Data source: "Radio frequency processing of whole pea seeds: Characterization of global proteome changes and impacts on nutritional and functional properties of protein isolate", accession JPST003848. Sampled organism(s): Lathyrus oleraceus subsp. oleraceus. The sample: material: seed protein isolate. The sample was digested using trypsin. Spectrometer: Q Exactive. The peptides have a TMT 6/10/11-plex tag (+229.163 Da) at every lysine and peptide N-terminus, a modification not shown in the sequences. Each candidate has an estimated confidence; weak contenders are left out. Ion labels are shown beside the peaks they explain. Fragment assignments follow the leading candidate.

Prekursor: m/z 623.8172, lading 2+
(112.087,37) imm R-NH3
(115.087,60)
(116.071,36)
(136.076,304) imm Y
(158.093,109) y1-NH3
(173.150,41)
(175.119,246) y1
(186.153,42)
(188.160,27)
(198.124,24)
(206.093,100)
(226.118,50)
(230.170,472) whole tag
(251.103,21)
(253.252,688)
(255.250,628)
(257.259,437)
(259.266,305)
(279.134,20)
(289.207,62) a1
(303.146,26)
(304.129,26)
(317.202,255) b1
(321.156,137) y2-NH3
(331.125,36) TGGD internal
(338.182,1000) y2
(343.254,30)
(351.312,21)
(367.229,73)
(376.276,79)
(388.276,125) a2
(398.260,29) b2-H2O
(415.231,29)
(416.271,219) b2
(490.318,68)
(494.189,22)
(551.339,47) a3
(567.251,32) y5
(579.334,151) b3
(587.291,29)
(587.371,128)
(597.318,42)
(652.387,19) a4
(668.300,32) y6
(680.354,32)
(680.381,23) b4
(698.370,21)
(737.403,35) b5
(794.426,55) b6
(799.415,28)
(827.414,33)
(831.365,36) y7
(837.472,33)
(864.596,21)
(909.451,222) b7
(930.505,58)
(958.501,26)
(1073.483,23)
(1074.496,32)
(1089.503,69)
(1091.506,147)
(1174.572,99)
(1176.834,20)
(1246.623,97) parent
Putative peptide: SVYTGGDYR [0.99]
Mods: only the fixed ones; Elemental formula: C52[13C]4H84N13[15N]O18; Intensity explained: 51%; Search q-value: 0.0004; Species: Pisum sativum; Observed mass: 1245.620 Da; Residues whose order the peaks leave open: none